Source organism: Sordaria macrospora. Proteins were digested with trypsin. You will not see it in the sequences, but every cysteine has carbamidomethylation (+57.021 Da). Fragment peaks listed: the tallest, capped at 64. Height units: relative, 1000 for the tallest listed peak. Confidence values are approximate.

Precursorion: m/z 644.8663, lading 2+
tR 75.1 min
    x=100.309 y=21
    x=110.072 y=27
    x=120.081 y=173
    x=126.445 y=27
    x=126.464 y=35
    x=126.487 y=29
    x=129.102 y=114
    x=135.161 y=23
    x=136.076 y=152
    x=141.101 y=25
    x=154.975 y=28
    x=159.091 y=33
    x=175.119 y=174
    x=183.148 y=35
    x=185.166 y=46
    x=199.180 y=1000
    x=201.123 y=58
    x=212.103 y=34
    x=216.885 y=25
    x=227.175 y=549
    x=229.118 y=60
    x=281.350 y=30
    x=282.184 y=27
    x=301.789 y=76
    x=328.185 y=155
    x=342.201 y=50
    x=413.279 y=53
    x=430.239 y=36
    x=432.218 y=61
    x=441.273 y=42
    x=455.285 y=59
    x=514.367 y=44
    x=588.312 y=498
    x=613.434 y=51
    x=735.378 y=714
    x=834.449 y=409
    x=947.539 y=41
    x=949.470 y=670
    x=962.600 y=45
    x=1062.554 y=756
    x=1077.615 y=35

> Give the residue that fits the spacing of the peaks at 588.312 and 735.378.
The separation is 147.066, consistent with phenylalanine (F) at residue mass 147.068.

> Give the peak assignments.
| m/z | ion |
|---|---|
| 175.12 | y1 |
| 432.22 | y3 |
| 588.31 | y5 |
| 735.38 | y6 |
| 834.45 | y7 |
| 949.47 | y8 |
| 1062.55 | y9 |
| 227.18 | b2 |
| 455.29 | b4 |
| 199.18 | a2 |
| 201.12 | internal LD-CO |
| 229.12 | internal LD |
| 328.19 | internal LDV |
| 342.20 | internal ILD |
| 441.27 | internal ILDV |
| 120.08 | imm F |

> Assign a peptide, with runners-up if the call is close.
LILDVFGVQER, probability 99%

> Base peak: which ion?
m/z 199.180 represents a2, namely the first 2 residues (LI), charge 1+, minus CO.

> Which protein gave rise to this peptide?
Protein transport protein SEC24 (SMACR_03493, A0A8S8ZGI0), residues 847 to 857.

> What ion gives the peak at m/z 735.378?
Identity of m/z 735.378: y6 - the last 6 residues (FGVQER), charge 1+.

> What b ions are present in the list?
b2 and b4.